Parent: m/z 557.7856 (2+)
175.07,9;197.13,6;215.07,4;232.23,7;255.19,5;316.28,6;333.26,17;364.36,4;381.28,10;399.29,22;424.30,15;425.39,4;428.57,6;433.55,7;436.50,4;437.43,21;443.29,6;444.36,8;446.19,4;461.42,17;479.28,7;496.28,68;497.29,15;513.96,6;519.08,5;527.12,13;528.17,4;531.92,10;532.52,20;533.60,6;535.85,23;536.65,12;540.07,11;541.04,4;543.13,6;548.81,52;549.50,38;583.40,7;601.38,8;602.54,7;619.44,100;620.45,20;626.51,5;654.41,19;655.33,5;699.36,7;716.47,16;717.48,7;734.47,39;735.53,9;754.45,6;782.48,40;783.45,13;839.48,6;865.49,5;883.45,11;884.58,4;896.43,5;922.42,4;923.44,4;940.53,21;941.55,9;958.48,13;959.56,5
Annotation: 619.44 is y6, 496.28 is b4, 548.81 is precursor-H2O^2+, 782.48 is b7, 734.47 is y7, 940.53 is b9, 620.45 is y6 iso1, 654.41 is b6, 461.42 is y4, 333.26 is y3, 716.47 is y7-H2O, 497.29 is b4 iso1, 783.45 is b7 iso1, 883.45 is b8, 381.28 is b3, 941.55 is b9 iso1, 175.07 is y1, 735.53 is y7 iso1, 601.38 is y6-H2O, 444.36 is y4-NH3, 583.40 is b5, 479.28 is b4-NH3, 232.23 is y2, 443.29 is y4-H2O, 754.45 is a7, 197.13 is a2, 316.28 is y3-NH3, 865.49 is b8-H2O, 655.33 is b6 iso1, 923.44 is b9-NH3, 922.42 is b9-H2O, 884.58 is b8 iso1, 364.36 is b3-NH3
Peptide candidates:
- [Gln->pyro-Glu]-QIRDSAQTGR (0.99)
Modified residues: cyclisation to pyroglutamate on the N-terminus
Elemental formula: C44H75N17O17
Precursor error: +3.6 ppm
Intensity explained: 65%
Backbone bonds with an ion: 7 of 9
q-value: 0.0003
Protein's organism: Rhizobium leguminosarum
Precursor neutral mass: 1113.557 Da
Residues whose order the peaks leave open: Q1-R3

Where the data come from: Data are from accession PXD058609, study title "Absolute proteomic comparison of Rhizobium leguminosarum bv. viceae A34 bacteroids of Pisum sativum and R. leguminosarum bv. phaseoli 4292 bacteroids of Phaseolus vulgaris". Sample conditions: material: root nodule bacteroids. Proteins were subjected to digestion with trypsin. Which instrument and fragmentation? LTQ Orbitrap and CID. The fragment scans are low resolution (about ±0.5 m/z).